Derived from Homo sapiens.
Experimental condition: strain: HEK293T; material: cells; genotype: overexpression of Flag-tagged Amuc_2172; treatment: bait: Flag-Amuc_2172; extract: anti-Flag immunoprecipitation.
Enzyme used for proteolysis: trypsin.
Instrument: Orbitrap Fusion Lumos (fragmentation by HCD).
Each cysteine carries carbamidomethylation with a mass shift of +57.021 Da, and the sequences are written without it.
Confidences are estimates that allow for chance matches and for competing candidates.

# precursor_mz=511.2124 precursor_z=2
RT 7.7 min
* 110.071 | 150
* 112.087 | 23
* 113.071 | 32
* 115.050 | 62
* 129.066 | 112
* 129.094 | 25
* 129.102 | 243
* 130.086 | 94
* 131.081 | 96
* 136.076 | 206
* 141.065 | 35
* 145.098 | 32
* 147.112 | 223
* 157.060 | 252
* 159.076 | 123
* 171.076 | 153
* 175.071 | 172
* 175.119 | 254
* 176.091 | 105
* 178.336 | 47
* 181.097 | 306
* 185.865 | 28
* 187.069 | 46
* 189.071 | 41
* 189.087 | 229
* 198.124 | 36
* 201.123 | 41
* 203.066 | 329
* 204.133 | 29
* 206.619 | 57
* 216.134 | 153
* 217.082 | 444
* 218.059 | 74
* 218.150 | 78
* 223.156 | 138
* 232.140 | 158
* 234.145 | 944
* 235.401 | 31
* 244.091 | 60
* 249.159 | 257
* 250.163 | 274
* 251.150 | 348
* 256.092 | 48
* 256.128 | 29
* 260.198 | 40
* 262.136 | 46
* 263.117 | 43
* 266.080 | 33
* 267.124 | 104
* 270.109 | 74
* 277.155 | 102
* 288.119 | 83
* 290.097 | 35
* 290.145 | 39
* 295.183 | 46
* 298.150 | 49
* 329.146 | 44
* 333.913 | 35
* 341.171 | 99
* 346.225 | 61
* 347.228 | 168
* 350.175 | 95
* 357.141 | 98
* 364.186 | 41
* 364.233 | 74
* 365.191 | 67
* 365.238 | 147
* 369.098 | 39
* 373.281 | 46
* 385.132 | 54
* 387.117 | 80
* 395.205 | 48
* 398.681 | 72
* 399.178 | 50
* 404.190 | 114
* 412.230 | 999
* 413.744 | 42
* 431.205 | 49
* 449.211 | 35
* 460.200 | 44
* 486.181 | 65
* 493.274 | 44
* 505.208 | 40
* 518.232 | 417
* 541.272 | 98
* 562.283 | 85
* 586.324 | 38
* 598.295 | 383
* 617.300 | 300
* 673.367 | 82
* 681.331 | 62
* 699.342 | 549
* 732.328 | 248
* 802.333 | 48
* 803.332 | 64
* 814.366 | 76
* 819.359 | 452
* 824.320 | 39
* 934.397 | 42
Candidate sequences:
1) SDSDVNNDR (99%)
Mods: none; Formula: C37H60N14O20; Backbone bonds with an ion: 7 of 8; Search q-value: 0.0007
Assigned peaks: y7 at 819.359, y4 at 518.232, b2 at 203.066, y5 at 617.300, y1 at 175.119, y6 at 732.328, a2 at 175.071, y3 at 404.190, b4-H2O at 387.117, b5-H2O at 486.181, y7-NH3 at 802.333, y2 at 290.145, b3 at 290.097, imm. R-NH3 at 112.087